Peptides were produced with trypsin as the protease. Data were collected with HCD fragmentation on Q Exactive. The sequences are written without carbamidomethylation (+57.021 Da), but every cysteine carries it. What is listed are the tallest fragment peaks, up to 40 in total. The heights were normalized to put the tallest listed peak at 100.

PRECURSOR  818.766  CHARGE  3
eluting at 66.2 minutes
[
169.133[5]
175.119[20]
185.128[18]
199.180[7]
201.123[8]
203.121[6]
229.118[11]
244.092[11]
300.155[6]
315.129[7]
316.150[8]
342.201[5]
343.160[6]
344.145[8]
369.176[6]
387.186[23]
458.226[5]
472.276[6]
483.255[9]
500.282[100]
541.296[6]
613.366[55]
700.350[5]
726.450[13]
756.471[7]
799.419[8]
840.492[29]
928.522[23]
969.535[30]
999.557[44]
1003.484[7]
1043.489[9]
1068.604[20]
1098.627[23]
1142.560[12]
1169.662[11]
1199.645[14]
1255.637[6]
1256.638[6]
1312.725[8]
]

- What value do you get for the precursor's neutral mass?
  2453.276 Da; that is (m/z − 1.00728) times 3.

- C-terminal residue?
  Arginine, R.

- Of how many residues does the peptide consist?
  22 amino acid residues.

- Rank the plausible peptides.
  AISDIAEVEDVLMVENIIPVER - 99%

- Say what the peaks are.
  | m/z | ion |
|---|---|
| 500.282 | y4 |
| 613.366 | y5 |
| 969.535 | y8 |
| 840.492 | y7 |
| 387.186 | b4 |
| 175.119 | y1 |
| 1068.604 | y9 |
| 185.128 | b2 |
| 1199.645 | y10 |
| 726.450 | y6 |
| 1142.560 | b11 |
| 244.092 | int(EN) |
| 229.118 | int(DI) |
| 1043.489 | b10 |
| 483.255 | y4-NH3 |
| 344.145 | int(VED) |
| 316.150 | int(ISD) |
| 1312.725 | y11 |
| 799.419 | b8 |
| 201.123 | int(IS) |
| 343.160 | int(VEN) |
| 300.155 | int(DIA) |
| 1256.638 | b12 iso1 |
| 369.176 | b4-H2O |
| 1255.637 | b12 |
| 700.350 | b7 |

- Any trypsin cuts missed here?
  Missed cleavages: none.

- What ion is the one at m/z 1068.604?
  m/z 1068.604 is due to y9, that is, the last 9 residues (VENIIPVER), charge 1+.

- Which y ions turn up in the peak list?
  y1, y4, y5, y6, y7, y8, y9, y10 and y11.